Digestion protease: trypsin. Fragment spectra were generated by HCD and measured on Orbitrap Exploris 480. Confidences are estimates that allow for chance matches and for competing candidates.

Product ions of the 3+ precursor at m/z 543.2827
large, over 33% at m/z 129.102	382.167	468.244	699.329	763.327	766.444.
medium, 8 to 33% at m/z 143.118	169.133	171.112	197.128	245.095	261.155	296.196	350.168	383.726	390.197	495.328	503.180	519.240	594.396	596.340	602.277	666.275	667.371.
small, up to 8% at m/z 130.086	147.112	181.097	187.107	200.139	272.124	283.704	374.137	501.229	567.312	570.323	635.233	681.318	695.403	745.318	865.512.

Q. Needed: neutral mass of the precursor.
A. The expression (m/z − 1.00728) × 3 evaluates to 1626.826 Da.

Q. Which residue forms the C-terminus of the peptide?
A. Lysine (K).

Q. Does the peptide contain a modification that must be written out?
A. Yes, the peptide has oxidation on M11.

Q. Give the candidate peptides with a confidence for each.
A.
  VAKPVVGDVPM[Oxidation]EEGGK, 99%

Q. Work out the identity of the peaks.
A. y(1) 147.112, y(3) 261.155, y(4) 390.197, y(5) 519.240, y(6) 666.275, y(7) 763.327, y(7)^2 382.167, b(2) 171.112, b(5) 495.328, b(6) 594.396, b(8) 766.444, b(8)^2 383.726, b(9) 865.512, y(1)-18 129.102, y(1)-17 130.086, y(2)-17 187.107, y(5)-18 501.229, y(6)-64 602.277, y(7)-64 699.329, y(7)-18 745.318, y(7)-64^2 350.168, a(2) 143.118, int. PV-28 169.133, int. PV 197.128, int. AK 200.139, int. PM[Oxidation] 245.095, int. VGD 272.124, int. PVV 296.196, int. PM[Oxidation]E 374.137, int. PVVGD 468.244, int. PM[Oxidation]EE 503.180, int. PVVGDV 567.312

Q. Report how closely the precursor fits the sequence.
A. m/z calculated: 543.2835. Resulting error: -1.5 ppm.

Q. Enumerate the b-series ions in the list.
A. b2, b5, b6, b8 and b9.

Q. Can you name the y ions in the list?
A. y1, y3, y4, y5, y6 and y7.